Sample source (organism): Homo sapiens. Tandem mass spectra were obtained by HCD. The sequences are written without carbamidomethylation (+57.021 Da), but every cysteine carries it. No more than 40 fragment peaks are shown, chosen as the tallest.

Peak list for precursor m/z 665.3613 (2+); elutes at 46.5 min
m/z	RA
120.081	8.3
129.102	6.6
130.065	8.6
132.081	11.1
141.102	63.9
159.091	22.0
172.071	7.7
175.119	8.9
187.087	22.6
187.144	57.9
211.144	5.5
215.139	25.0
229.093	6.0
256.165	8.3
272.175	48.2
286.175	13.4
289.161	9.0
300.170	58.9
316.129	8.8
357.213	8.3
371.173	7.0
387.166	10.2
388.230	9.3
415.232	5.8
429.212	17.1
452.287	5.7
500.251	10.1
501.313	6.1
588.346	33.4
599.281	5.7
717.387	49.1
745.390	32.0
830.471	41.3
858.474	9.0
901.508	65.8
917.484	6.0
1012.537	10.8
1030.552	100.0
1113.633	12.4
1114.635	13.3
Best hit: LWEALESLVNR 99%
Modified residues: none
Error: -0.6 ppm
From protein: Inverted formin-2 (INF2, Q27J81)
Neutral mass: 1328.708 Da
Ion assignments:
y1 175.119
y2 289.161
y3 388.230
y4 501.313
y5 588.346
y6 717.387
y7 830.471
y8 901.508
y9 1030.552
b2 300.170
b3 429.212
b4 500.251
y9-H2O 1012.537
a2 272.175
int WE 316.129
int WEA 387.166
imm W 159.091